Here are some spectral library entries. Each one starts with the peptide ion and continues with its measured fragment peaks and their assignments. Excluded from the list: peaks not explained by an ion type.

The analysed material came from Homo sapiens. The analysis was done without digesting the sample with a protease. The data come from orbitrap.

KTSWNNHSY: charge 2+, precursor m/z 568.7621
84.082, 100.0 = imm. K-NH3
101.108, 7.1 = a1
110.072, 30.9 = imm. H
136.076, 5.2 = imm. Y
159.091, 2.7 = imm. W
182.082, 8.7 = y1
212.139, 5.9 = b2-H2O
213.124, 3.8 = b2-NH3
230.150, 5.1 = b2
269.114, 13.6 = y2
366.155, 2.3 = int. NNH
388.162, 3.8 = y3-H2O
406.173, 10.5 = y3
502.207, 1.3 = y4-H2O
520.213, 3.8 = y4
559.761, 3.3 = precursor-H2O^2+
616.245, 1.4 = y5-H2O
634.256, 5.5 = y5
714.318, 4.7 = b6-NH3
731.352, 5.8 = b6
820.332, 6.0 = y6
840.415, 9.6 = a7
850.392, 1.2 = b7-H2O
851.378, 1.3 = b7-NH3
868.397, 7.7 = b7
889.349, 8.5 = y7-H2O
907.370, 17.7 = y7
955.441, 2.6 = b8
990.405, 9.1 = y8-H2O
1008.425, 11.8 = y8
Posterior probability: 99%

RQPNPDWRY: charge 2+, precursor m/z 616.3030
112.087, 3.6 = imm. R-NH3
136.076, 5.6 = imm. Y
159.091, 3.4 = imm. W
182.081, 2.9 = y1
212.103, 1.2 = int. PN
268.141, 5.2 = b2-NH3
285.166, 5.7 = b2
321.158, 1.2 = y2-NH3
338.183, 1.1 = y2
343.186, 3.9 = int. WR
479.238, 1.4 = b4-NH3
496.262, 4.5 = b4
524.262, 90.4 = y3
525.771, 1.4 = b8^2+
691.321, 9.6 = b6-NH3
708.343, 100.0 = b6
719.322, 1.2 = y5-NH3
736.349, 1.4 = y5
894.407, 1.2 = b7
947.442, 11.0 = y7
1033.479, 1.2 = b8-NH3
1058.464, 1.4 = y8-NH3
Posterior probability: 99%